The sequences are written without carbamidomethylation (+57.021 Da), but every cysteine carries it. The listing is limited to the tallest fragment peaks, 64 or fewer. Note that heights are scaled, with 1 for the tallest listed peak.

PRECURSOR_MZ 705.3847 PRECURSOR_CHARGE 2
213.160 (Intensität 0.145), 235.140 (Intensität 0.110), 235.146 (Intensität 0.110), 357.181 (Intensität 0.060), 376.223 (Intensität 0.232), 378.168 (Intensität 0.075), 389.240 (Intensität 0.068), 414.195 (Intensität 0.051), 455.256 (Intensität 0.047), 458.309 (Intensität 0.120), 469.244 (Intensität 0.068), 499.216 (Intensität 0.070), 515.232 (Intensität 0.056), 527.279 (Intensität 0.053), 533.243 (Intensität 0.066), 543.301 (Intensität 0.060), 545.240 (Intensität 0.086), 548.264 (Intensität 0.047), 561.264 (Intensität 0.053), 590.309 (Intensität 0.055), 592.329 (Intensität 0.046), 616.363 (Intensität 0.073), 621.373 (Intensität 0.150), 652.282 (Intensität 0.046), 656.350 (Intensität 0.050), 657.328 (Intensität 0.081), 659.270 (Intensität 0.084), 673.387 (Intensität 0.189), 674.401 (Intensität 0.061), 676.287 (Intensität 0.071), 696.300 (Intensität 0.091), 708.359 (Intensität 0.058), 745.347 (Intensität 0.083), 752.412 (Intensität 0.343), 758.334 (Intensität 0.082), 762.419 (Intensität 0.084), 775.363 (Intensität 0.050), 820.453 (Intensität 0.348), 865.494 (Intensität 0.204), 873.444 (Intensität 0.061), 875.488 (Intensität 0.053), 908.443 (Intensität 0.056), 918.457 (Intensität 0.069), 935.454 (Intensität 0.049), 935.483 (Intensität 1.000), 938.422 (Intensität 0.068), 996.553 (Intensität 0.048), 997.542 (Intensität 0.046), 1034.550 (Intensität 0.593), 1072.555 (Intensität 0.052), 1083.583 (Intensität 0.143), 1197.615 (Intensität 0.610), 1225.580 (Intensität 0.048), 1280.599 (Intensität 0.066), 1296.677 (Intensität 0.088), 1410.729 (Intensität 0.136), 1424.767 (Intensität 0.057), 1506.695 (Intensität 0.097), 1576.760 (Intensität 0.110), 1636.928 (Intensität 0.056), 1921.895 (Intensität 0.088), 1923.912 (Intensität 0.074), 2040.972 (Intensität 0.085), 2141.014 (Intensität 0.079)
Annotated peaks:
* 213.160 = b(2)
* 376.223 = b(3)
* 378.168 = int. YVD
* 389.240 = y(3)
* 590.309 = b(5)
* 616.363 = y(5)
* 673.387 = y(6)
* 820.453 = y(7)
* 908.443 = b(8)
* 918.457 = y(8)-NH3
* 935.483 = y(8)
* 1034.550 = y(9)
* 1197.615 = y(10)
* 1296.677 = y(11)
ID: IVYVDFGNIEIK (0.99)
Calculated monoisotopic mass: 1408.7602 Da
Cleavages seen: 9 of 11
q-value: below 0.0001
Protein match: Tudor domain-containing protein (XAT740_LOCUS45641, A0A815ZAF9)
Likely interfering peptide: LADNMIMYGLIR, 2+, precursor 705.37. Ions: b(4) 414.195, y(4) 458.309, b(5) 545.240, y(5) 621.373, y(6) 752.412, y(7) 865.494

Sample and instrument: Sample from Adineta vaga. Conditions of this sample: material: whole animal soluble protein extract. The digesting enzyme was trypsin. The measurements were made on timsTOF Pro.